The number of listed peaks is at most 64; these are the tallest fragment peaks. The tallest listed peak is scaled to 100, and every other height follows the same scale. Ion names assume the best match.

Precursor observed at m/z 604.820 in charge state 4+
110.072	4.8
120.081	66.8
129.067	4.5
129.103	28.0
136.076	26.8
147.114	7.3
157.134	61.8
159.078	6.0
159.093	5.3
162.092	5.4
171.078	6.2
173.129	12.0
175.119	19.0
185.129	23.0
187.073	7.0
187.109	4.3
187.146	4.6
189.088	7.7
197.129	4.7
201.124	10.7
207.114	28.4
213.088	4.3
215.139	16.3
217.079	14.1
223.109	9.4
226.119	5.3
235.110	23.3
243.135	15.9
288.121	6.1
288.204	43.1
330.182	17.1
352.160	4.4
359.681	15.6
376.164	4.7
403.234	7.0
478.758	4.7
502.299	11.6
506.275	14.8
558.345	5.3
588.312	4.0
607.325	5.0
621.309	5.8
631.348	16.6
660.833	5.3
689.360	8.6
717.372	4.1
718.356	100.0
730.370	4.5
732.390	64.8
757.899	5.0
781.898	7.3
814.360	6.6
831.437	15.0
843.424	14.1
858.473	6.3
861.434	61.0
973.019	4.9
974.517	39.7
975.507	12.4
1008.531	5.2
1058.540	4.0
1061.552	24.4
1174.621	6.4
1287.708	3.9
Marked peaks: 157.134: a2 | 159.093: imm(W) | 175.119: y1 | 185.129: b2 | 288.121: int(TDA) | 359.681: y5^2 | 376.164: y2-17 | 506.275: y3 | 621.309: y4 | 718.356: y5 | 831.437: y6 | 858.473: y14^2 | 973.019: y16^2 | 1008.531: y17^2 | 1174.621: y9 | 1287.708: y10
Top candidate: ALTDADNSVNKLTNKLPDLW[+31.9898]R
Probability: 0.90
Modified residues: dioxidation on W20
Monoisotopic mass: 2415.2394 Da
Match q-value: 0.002
Source protein: Laminin subunit alpha-3 (LAMA3, Q16787)
Protein positions: 2331-2351

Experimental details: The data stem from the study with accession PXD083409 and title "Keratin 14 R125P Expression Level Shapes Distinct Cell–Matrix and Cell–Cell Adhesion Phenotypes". In terms of species, the sample is from Homo sapiens. The sample: material: integrin adhesion complexes from keratinocytes; time: 72 h culture; extract: DTBP-crosslinked integrin adhesion complex isolation, in-gel trypsin digestion. The digesting enzyme was trypsin. Tandem mass spectra were obtained on Q Exactive HF.